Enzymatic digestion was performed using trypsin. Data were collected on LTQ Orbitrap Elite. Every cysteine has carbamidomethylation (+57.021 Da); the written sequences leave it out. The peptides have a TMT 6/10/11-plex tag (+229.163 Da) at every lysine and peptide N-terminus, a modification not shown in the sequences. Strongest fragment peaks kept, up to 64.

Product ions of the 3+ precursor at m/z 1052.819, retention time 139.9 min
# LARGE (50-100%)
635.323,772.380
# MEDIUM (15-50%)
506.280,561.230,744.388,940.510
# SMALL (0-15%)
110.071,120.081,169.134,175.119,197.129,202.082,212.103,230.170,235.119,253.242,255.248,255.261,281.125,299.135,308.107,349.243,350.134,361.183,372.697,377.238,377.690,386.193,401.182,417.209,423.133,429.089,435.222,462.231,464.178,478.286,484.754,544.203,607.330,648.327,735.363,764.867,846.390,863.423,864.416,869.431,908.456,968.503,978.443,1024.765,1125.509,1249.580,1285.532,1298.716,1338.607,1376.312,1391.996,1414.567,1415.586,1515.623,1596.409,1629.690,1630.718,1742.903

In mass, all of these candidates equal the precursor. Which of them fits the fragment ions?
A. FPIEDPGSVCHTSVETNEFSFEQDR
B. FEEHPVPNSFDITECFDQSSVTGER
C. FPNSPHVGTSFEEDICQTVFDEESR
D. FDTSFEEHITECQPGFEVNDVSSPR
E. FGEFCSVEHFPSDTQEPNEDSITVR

B, peptide FEEHPVPNSFDITECFDQSSVTGER. Compare the matched b and y ions: 3 for A, 19 for B, 2 for C, 2 for D and 2 for E.

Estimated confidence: 99%
Peak labels:
immonium H	110.07
immonium F	120.08
int. PV-CO	169.13
y1	175.12
int. PV	197.13
int. NS	202.08
int. PN	212.10
intact tag	230.17
int. HP	235.12
int. PNS-H2O	281.13
int. PNS	299.14
int. CF	308.11
a1	349.24
int. SFD	350.13
y3	361.18
b1	377.24
b4-H2O++	377.69
int. CFD	423.13
b5++	435.22
y4	462.23
int. NSFD	464.18
a2	478.29
b6++	484.75
b2	506.28
int. PNSFD	561.23
a3	607.33
b3	635.32
y6	648.33
y7	735.36
a4	744.39
b11++	764.87
b4	772.38
y8-NH3	846.39
y8	863.42
b5	869.43
a6	940.51
b6	968.50
y9	978.44
y10	1125.51
y11	1285.53
y13	1515.62